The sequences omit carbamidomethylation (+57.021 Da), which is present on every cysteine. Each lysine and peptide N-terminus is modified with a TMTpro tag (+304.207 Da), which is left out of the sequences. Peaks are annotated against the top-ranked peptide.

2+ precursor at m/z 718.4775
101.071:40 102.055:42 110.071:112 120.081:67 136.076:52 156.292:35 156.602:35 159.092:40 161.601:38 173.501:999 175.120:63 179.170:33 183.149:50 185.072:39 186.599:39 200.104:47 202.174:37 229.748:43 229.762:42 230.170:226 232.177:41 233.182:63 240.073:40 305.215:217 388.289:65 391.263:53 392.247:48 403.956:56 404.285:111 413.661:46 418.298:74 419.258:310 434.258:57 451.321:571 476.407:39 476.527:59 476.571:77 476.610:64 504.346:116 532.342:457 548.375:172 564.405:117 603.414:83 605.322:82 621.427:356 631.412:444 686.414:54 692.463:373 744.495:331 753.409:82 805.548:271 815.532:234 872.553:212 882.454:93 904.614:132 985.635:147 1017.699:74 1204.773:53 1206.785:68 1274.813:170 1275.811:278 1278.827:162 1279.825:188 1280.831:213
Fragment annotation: y1 at 451.321, b2 at 532.342, b3 at 631.412, y4 at 692.463, y3 at 621.427, b4 at 744.495, b1 at 419.258, y5 at 805.548, b5 at 815.532, intact tag at 305.215, b6 at 872.553, b7 at 985.635, y6 at 904.614, y2 at 564.405, a2 at 504.346, a3 at 603.414, y7 at 1017.699, a1 at 391.263
Likeliest peptide: NLVLAGIK
Confidence in the match: 99%
Alternatives: none found
Theoretical neutral mass: 1434.9419 Da | Backbone bonds with an ion: 7 of 7 | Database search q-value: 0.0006 | Source protein: Ubiquitin-like modifier-activating enzyme 6 (Uba6, Q8C7R4) | Location: 79-86 | Taxon: Mus musculus | Measured neutral mass: 1434.940 Da | Stretches of unproven order: none

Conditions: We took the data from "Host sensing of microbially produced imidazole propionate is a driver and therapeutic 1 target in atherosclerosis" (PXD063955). The sample was obtained from Mus musculus. The digestion used trypsin. For these measurements the instrument was Orbitrap Fusion and fragmentation was done by HCD.